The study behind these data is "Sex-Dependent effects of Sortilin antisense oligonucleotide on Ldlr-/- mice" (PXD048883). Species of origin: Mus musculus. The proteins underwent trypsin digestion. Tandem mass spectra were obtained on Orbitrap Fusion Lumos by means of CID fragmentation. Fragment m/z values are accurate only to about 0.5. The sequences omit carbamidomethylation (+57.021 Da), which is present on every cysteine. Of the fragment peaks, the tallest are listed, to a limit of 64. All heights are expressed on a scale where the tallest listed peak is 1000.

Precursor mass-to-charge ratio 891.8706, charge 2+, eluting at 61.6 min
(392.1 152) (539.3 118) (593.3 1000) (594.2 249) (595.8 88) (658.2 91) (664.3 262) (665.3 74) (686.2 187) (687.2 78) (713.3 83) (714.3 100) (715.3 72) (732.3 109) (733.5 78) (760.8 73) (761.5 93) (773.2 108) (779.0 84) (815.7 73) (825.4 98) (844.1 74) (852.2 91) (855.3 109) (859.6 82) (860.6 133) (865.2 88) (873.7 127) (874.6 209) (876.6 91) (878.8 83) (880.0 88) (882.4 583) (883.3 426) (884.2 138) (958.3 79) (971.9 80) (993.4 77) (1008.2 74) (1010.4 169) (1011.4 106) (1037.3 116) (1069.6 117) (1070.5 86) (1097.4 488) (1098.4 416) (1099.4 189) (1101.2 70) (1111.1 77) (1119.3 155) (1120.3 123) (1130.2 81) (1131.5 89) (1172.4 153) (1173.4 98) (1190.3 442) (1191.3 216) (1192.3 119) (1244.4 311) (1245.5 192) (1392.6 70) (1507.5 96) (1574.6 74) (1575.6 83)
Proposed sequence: no reliable match